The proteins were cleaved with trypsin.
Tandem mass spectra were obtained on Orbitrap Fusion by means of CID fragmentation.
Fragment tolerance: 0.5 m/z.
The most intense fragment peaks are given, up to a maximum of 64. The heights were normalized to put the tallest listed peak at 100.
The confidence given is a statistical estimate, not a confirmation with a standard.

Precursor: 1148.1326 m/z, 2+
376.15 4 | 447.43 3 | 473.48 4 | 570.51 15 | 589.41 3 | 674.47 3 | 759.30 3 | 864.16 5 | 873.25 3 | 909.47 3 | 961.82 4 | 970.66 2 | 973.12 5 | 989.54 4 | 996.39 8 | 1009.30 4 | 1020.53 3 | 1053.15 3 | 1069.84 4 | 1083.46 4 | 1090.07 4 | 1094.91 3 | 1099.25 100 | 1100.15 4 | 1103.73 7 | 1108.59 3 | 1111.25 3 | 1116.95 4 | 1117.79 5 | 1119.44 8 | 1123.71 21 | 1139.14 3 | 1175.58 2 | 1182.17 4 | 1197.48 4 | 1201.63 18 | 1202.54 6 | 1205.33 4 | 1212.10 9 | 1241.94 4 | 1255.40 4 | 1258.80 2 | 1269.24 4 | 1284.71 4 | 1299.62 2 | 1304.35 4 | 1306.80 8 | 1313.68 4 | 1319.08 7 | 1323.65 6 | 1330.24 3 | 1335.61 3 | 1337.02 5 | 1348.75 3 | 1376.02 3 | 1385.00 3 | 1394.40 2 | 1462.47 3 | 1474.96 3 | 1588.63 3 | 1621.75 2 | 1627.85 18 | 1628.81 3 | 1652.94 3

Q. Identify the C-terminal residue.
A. Lysine (K).

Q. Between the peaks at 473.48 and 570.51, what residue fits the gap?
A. The interval measures 97.03 and matches proline (P), residue mass 97.05.

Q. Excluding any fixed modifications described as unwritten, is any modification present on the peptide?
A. Modified: yes (a TMT 6/10/11-plex tag on the N-terminus, a TMT 6/10/11-plex tag on K2, phosphorylation on S11 and a TMT 6/10/11-plex tag on K14).

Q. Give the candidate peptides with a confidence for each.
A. [+229.1629]-SK[+229.1629]ESVPDFPLS[+79.9663]PPK[+229.1629]
P(correct): 99%
Alternatives: none in contention

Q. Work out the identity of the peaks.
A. 1099.25: precursor-H3PO4^2 | 1201.63: b7 | 1627.85: b11-H3PO4 | 570.51: y3 | 1306.80: y9 | 1202.54: b7 13C | 1069.84: b6-NH3 | 961.82: a5 | 473.48: y2 | 1628.81: b11-H3PO4 13C | 1348.75: b8 | 674.47: b2 | 1474.96: y11-H2O

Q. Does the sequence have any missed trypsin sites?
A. 1; cleavage was missed after K2.

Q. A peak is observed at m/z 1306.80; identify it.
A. The ion y9 accounts for m/z 1306.80: the last 9 residues (PDFPLSPPK), charge 1+.

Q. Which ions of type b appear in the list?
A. b2, b7 and b8.